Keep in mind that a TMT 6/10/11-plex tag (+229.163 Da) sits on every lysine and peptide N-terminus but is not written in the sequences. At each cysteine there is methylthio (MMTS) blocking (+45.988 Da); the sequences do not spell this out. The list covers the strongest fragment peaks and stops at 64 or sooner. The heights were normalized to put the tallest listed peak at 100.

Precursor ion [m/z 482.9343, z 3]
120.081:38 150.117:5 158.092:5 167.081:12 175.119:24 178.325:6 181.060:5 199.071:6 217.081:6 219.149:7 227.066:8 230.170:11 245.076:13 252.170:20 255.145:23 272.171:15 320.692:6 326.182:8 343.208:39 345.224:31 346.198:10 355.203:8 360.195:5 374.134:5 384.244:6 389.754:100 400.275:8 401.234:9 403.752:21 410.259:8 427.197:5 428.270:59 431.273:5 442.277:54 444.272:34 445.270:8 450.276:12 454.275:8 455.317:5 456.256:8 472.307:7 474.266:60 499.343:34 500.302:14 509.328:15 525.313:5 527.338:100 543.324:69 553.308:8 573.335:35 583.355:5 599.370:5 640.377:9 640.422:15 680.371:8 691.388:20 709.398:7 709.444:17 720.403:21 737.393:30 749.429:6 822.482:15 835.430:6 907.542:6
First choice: PTVIS[+79.9663]PTVAPR (very high, 99%)
Molecular formula: C59[13C]4H109N15[15N]O20P
Cleavages seen: 9 of 10
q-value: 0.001
Protein match: Calpain-3 (Capn3, Q64691)
Position in protein: 2-12
Neutral mass: 1445.781 Da
Residues whose order the peaks leave open: P1-T2
Ion assignments: 175.119 y1+; 272.171 y2+; 343.208 y3+; 442.277 y4+; 543.324 y5+; 640.377 y6+; 320.692 y6++; 428.270 b2+; 527.338 b3+; 640.422 b4+; 158.092 y1-NH3+; 255.145 y2-NH3+; 326.182 y3-NH3+; 525.313 y5-H2O+; 709.398 y7-H3PO4+; 355.203 y7-H3PO4++; 822.482 y8-H3PO4+; 410.259 b2-H2O+; 509.328 b3-H2O+; 709.444 b5-H3PO4+; 907.542 b7-H3PO4+; 400.275 a2+; 499.343 a3+; 450.276 precursor-H3PO4+++; 230.170 cleaved tag

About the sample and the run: Biological source: Mus musculus. Experimental condition: strain: C57BL/6J; material: quadriceps muscle; extract: TiO2 phosphopeptide enrichment (acetyl-lysine flow-through); sex: female; mixed groups: young, aged, aged + Corylin, pooled reference. Protease for the digest: trypsin. The instrument in this experiment was Orbitrap Fusion Lumos.